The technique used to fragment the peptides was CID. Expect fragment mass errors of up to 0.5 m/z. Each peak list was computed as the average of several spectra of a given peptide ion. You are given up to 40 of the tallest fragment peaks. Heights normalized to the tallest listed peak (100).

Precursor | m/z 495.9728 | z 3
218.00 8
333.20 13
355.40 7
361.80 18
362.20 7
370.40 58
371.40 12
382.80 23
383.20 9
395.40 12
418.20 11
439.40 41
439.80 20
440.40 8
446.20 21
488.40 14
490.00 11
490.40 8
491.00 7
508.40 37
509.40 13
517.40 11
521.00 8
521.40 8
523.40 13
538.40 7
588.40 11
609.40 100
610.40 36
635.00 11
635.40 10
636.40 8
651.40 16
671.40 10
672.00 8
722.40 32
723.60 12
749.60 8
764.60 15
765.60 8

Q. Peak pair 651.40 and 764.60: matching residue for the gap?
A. The difference is 113.20, which corresponds to leucine or isoleucine (L/I), residue mass 113.08.

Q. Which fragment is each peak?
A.
* 218.00 = y2
* 333.20 = y3
* 361.80 = y6 2+
* 370.40 = b4
* 371.40 = b4 isotope
* 382.80 = b8 2+
* 418.20 = y7 2+
* 439.40 = b9 2+
* 446.20 = y4
* 490.00 = p-H2O 3+
* 521.00 = b10 2+
* 538.40 = b6
* 609.40 = y5
* 610.40 = y5 isotope
* 635.00 = b12 2+
* 651.40 = b7
* 722.40 = y6
* 723.60 = y6 isotope
* 764.60 = b8
* 765.60 = b8 isotope

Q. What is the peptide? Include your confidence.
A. KIGAPALLLYIDAK
Estimated probability: 0.99

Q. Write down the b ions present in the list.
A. b4, b6, b7, b8, b9, b10 and b12.